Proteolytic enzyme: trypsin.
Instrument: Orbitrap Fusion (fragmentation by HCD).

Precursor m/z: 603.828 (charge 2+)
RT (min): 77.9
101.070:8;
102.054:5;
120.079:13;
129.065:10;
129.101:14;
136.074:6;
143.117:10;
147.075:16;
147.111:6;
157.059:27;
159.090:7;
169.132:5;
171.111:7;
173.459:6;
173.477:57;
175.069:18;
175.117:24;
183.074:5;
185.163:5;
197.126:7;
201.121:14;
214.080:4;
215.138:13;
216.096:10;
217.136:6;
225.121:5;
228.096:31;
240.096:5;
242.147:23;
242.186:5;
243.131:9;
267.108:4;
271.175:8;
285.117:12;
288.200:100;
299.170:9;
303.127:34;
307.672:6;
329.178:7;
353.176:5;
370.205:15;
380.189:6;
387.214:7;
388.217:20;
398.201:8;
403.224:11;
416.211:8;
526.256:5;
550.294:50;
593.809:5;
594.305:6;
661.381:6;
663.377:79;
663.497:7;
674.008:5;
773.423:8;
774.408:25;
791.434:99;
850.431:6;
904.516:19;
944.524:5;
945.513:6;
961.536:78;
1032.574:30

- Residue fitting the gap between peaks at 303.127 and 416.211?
  The step is 113.084; leucine or isoleucine (L/I) has residue mass 113.084 and matches it.

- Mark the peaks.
  Q immonium (101.070); F immonium (120.079); int AG (129.065); int GL-CO (143.117); a2 (147.075); b2-H2O (157.059); int GL (171.111); b2 (175.069); y1 (175.117); int SAG (216.096); b3-H2O (228.096); int LQ (242.147); y2-NH3 (271.175); b4-H2O (285.117); y2 (288.200); int GLQ (299.170); b4 (303.127); int SAGL (329.178); int AGLQ (370.205); y6-H2O(2+) (387.214); a5 (388.217); b5-H2O (398.201); y3 (403.224); b5 (416.211); b6-H2O (526.256); y4 (550.294); y5 (663.377); y6-H2O (773.423); y6-NH3 (774.408); y6 (791.434); y7 (904.516); y8 (961.536); y9 (1032.574)

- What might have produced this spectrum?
  SSAGLQIFDLR, 99%